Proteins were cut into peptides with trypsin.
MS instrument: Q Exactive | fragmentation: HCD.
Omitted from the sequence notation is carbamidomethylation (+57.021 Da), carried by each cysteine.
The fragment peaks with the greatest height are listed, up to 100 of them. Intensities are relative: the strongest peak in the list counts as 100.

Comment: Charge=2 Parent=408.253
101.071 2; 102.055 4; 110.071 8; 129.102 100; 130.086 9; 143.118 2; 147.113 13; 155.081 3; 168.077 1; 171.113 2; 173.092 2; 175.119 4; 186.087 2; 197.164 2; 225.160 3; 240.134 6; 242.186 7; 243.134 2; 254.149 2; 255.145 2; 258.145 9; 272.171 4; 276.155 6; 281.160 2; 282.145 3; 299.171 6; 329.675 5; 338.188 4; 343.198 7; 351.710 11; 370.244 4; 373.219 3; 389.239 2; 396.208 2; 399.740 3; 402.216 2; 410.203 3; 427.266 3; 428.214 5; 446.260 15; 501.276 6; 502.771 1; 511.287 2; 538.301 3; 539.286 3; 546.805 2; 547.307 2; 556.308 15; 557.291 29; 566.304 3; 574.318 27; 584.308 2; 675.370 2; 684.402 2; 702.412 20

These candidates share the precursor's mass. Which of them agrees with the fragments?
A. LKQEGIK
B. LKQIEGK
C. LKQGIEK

LKQGIEK, candidate C. A count of matched b and y ions gives 8 for A, 7 for B and 10 for C.

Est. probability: 99%
Peak assignments:
* 129.102 = y1-18
* 557.291 = y5-17
* 574.318 = y5
* 702.412 = y6
* 556.308 = y5-18
* 446.260 = y4
* 147.113 = y1
* 351.710 = y6^2
* 130.086 = y1-17
* 258.145 = y2-18
* 242.186 = b2
* 343.198 = y6-17^2
* 276.155 = y2
* 299.171 = internal QGI
* 428.214 = internal QGIE
* 102.055 = E immonium
* 370.244 = b3
* 427.266 = b4
* 225.160 = b2-17
* 399.740 = precursor-17^2
* 101.071 = Q immonium
* 143.118 = internal GI-28
* 186.087 = internal QG
* 389.239 = y3
* 171.113 = internal GI
* 684.402 = y6-18
* 243.134 = internal IE